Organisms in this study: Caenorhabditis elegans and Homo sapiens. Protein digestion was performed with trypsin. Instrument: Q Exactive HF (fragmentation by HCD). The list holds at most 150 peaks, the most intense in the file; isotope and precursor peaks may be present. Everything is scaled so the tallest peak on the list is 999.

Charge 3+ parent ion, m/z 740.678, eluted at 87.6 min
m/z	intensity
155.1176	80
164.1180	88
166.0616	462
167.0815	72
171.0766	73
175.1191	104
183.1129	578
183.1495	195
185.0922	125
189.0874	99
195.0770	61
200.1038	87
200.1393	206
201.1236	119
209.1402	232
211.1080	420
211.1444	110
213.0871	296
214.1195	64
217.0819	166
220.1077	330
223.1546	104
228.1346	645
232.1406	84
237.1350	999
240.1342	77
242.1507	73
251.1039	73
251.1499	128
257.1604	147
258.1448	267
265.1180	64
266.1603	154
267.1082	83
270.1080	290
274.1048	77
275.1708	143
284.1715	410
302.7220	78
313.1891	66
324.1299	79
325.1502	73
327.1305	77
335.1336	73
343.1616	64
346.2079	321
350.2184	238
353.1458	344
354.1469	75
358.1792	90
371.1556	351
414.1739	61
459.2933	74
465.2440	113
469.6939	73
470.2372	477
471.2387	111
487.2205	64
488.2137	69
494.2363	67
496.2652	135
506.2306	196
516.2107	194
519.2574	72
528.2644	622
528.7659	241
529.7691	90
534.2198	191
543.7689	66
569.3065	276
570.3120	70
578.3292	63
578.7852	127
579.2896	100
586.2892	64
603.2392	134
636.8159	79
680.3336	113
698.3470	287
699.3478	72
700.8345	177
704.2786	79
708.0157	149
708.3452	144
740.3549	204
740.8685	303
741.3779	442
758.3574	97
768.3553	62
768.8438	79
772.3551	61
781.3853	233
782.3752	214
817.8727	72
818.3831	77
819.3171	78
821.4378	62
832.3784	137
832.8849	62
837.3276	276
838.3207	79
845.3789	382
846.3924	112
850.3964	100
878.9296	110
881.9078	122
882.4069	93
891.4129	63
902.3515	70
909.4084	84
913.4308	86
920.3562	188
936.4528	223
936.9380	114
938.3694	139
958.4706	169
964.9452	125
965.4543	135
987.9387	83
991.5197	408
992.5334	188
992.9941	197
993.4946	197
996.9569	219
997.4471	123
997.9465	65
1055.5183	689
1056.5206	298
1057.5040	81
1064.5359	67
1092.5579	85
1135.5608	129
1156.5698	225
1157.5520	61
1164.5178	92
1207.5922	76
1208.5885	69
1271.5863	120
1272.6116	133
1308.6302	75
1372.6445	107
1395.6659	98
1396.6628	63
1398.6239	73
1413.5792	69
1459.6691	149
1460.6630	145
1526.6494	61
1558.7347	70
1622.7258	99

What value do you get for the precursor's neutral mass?
Evaluating 3 × (m/z − 1.00728) gives 2219.012 Da.

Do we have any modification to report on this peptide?
Yes. Modification list: oxidation on M14.

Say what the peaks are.
y2 +HK = 284.1715, y4 +GE = 470.2372, y5 +V = 569.3065, y6 +E = 698.3470, y7 +M(ox) = 845.3789, y8 +L = 958.4706, y9 +P = 1055.5183, y9++ = 528.2644, y10 +T = 1156.5698, y10++ = 578.7852, y11 +D = 1271.5863, y12 +T = 1372.6445, y13 +S = 1459.6691, y14 +Y = 1622.7258, y18++ = 996.9569, b2 +IN = 228.1346, y2-H2O = 266.1603, y6-H2O = 680.3336, y7-CH4SO = 781.3853, y9-CH4SO = 991.5197, y9-CH4SO++ = 496.2652, y9-H2O++ = 519.2574, y11-CH4SO = 1207.5922, y14-CH4SO = 1558.7347, y16-H2O++ = 881.9078, y18-CH4SO++ = 964.9452, y18-H2O++ = 987.9387, b2-NH3 = 211.1080, a2 = 200.1393, internal PDG = 270.1080, internal DGT = 274.1048, internal GEH = 324.1299, internal NPD = 327.1305, internal PLM(ox) = 358.1792, internal PDGT = 371.1556, internal PLM(ox)E = 487.2205, internal PDGTY = 534.2198, internal PLM(ox)EV = 586.2892, y4 isotope = 471.2387, y9++ isotope = 528.7659, y5 isotope = 570.3120, y10++ isotope = 579.2896, y6 isotope = 699.3478, y16-H2O++ isotope = 882.4069, y18-CH4SO++ isotope = 965.4543, y9 isotope = 1056.5206, y11-CH4SO isotope = 1208.5885, y13 isotope = 1460.6630

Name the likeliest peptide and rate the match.
INPDGTYSTDTPLM(ox)EVGEHK (confidence 99%)
Further peaks fit a co-eluting peptide: VHLDIQAGDHAQDYAQIAQK [z=3] - b2 = 237.1350, y2 = 275.1708, y3 = 346.2079, b3 = 350.2184, y4 = 459.2933, b4 = 465.2440, b5 = 578.3292, y9 = 1064.5359